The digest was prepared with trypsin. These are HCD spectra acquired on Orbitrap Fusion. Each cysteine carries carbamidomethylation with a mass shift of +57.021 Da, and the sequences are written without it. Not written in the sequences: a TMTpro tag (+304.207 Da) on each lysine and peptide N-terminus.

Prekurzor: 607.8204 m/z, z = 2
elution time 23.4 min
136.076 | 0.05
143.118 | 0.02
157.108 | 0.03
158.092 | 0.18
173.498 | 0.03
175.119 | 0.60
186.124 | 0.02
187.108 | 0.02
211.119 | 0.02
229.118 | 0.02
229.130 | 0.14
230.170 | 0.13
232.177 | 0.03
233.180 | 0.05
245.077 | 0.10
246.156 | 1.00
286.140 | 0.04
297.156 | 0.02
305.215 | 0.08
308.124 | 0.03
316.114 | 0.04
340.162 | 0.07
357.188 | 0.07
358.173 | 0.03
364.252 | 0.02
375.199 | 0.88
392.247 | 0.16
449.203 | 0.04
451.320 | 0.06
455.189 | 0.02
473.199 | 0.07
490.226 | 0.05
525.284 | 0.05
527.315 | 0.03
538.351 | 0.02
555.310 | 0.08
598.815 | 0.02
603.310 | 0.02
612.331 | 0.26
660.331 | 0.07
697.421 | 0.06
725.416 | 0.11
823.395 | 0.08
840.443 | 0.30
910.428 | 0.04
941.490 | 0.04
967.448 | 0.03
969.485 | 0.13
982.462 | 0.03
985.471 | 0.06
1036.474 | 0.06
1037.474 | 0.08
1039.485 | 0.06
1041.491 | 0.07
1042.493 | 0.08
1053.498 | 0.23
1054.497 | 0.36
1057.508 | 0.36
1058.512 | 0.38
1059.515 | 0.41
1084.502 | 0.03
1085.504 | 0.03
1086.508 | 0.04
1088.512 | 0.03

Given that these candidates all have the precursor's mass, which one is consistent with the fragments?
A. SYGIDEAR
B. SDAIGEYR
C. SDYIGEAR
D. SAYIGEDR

A, which is SYGIDEAR.

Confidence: confident
Peaks accounted for:
- 136.076: imm. Y
- 157.108: y1-H2O
- 158.092: y1-NH3
- 175.119: y1
- 229.118: ID internal
- 229.130: y2-NH3
- 245.077: DE internal
- 246.156: y2
- 286.140: GID internal
- 305.215: tag ion
- 316.114: DEA internal
- 357.188: y3-H2O
- 358.173: y3-NH3
- 364.252: a1
- 375.199: y3
- 392.247: b1
- 449.203: YGID internal
- 473.199: y4-NH3
- 490.226: y4
- 527.315: a2
- 555.310: b2
- 598.815: precursor-H2O++
- 603.310: y5
- 612.331: b3
- 660.331: y6
- 697.421: a4
- 725.416: b4
- 823.395: y7
- 840.443: b5
- 941.490: a6
- 969.485: b6